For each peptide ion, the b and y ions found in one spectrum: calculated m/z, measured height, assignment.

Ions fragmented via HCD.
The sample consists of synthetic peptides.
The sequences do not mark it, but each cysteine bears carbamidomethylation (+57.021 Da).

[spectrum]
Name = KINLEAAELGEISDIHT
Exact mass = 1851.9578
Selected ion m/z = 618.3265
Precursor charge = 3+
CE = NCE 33
| mass/charge | abundance | annotation |
| :-: | :-: | :-: |
| 1168.621 | 16 | b11 |
| 1039.578 | 11 | b10 |
| 984.500 | 8 | y9 |
| 982.557 | 11 | b9 |
| 871.416 | 58 | y8 |
| 869.473 | 100 | b8 |
| 814.394 | 16 | y7 |
| 740.430 | 42 | b7 |
| 685.352 | 47 | y6 |
| 669.393 | 34 | b6 |
| 598.356 | 18 | b5 |
| 572.267 | 84 | y5 |
| 520.293 | 5 | b10^2 |
| 485.235 | 16 | y4 |
| 469.313 | 8 | b4 |
| 435.240 | 5 | b8^2 |
| 370.719 | 8 | b7^2 |
| 370.208 | 32 | y3 |
| 356.229 | 3 | b3 |
| 343.179 | 8 | y6^2 |
| 335.200 | 5 | b6^2 |
| 257.124 | 82 | y2 |
| 242.186 | 5 | b2 |
| 120.066 | 29 | y1 |

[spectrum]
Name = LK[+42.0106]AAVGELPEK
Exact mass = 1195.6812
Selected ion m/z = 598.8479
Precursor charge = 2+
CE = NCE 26
| mass/charge | abundance | annotation |
| :-: | :-: | :-: |
| 1083.604 | 4 | y10 |
| 913.499 | 100 | y9 |
| 842.462 | 31 | y8 |
| 824.488 | 4 | b8 |
| 771.425 | 17 | y7 |
| 711.404 | 3 | b7 |
| 672.356 | 27 | y6 |
| 615.335 | 2 | y5 |
| 542.306 | 17 | y10^2 |
| 525.340 | 6 | b5 |
| 486.292 | 9 | y4 |
| 426.271 | 10 | b4 |
| 373.208 | 25 | y3 |
| 355.234 | 21 | b3 |
| 284.197 | 53 | b2 |
| 147.113 | 2 | y1 |

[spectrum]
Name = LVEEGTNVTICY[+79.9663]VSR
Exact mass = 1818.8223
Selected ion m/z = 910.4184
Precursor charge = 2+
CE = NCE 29
| mass/charge | abundance | annotation |
| :-: | :-: | :-: |
| 1607.677 | 5 | y13 |
| 1349.592 | 28 | y11 |
| 1292.570 | 12 | y10 |
| 1191.523 | 23 | y9 |
| 1077.480 | 21 | y8 |
| 978.411 | 100 | y7 |
| 877.364 | 25 | y6 |
| 842.425 | 5 | b8 |
| 804.342 | 5 | y13^2 |
| 764.280 | 29 | y5 |
| 604.249 | 6 | y4 |
| 471.245 | 4 | b4 |
| 342.202 | 11 | b3 |
| 262.151 | 6 | y2 |
| 213.160 | 21 | b2 |
| 175.119 | 4 | y1 |

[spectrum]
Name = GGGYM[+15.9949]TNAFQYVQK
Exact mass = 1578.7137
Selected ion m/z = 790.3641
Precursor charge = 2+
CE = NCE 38
| mass/charge | abundance | annotation |
| :-: | :-: | :-: |
| 1098.558 | 15 | y9 |
| 997.510 | 15 | y8 |
| 883.467 | 19 | y7 |
| 812.430 | 30 | y6 |
| 768.298 | 6 | b8 |
| 665.362 | 23 | y5 |
| 583.218 | 4 | b6 |
| 537.303 | 79 | y4 |
| 482.170 | 8 | b5 |
| 374.240 | 91 | y3 |
| 335.135 | 34 | b4 |
| 275.171 | 100 | y2 |
| 172.072 | 32 | b3 |
| 147.113 | 66 | y1 |
| 115.050 | 15 | b2 |

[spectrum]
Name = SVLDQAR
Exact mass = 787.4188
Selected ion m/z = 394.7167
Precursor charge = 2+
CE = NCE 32
| mass/charge | abundance | annotation |
| :-: | :-: | :-: |
| 602.326 | 100 | y5 |
| 489.242 | 39 | y4 |
| 374.215 | 48 | y3 |
| 246.156 | 4 | y2 |
| 187.108 | 22 | b2 |
| 175.119 | 25 | y1 |

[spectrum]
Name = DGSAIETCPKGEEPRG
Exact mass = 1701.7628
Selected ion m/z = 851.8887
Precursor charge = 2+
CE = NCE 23
| mass/charge | abundance | annotation |
| :-: | :-: | :-: |
| 1374.584 | 42 | b13 |
| 1259.568 | 31 | y11 |
| 1130.526 | 24 | y10 |
| 1029.478 | 31 | y9 |
| 869.448 | 69 | y8 |
| 834.330 | 64 | b8 |
| 814.373 | 29 | b15^2 |
| 794.375 | 100 | y15^2 |
| 765.865 | 18 | y14^2 |
| 722.348 | 19 | y13^2 |
| 686.830 | 22 | y12^2 |
| 644.300 | 24 | y6 |
| 630.288 | 32 | y11^2 |
| 573.251 | 17 | b6 |
| 458.236 | 24 | y4 |
| 444.209 | 21 | b5 |
| 331.125 | 19 | b4 |
| 329.193 | 100 | y3 |